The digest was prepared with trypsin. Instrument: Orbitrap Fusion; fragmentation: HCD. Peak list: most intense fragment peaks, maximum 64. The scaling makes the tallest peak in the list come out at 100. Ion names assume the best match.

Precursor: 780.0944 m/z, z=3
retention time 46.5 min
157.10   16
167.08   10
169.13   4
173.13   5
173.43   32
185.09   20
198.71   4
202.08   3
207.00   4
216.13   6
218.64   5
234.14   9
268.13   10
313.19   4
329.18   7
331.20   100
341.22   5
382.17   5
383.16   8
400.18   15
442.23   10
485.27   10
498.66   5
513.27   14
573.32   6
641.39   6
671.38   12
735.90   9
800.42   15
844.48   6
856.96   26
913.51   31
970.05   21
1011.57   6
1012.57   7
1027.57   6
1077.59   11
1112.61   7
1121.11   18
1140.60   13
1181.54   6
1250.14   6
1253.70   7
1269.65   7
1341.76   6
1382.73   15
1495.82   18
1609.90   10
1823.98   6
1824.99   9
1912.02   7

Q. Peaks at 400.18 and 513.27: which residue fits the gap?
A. Between the peaks lies a gap of 113.09, matching leucine or isoleucine (L/I), for which the residue mass is 113.08.

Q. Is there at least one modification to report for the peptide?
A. The answer is no.

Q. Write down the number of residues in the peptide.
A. The peptide is 21 residues long.

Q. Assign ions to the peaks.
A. 157.10: a2, 167.08: b2-H2O, 185.09: b2, 216.13: y2-H2O, 234.14: y2, 268.13: b3-H2O, 313.19: y3-H2O, 329.18: internal TNL, 331.20: y3, 341.22: internal NLL, 382.17: b4-H2O, 383.16: b4-NH3, 400.18: b4, 442.23: y4-H2O, 485.27: a5, 513.27: b5, 573.32: y5, 671.38: y12^2+, 735.90: y13^2+, 800.42: y14^2+, 844.48: y8, 856.96: y15^2+, 913.51: y16^2+, 970.05: y17^2+, 1077.59: y19^2+, 1112.61: y20-NH3^2+, 1121.11: y20^2+, 1341.76: y12

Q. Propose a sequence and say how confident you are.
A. PSTNLLLEEPIRMASILEPSK
Posterior probability: 99%

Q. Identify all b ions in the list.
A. b2, b4 and b5.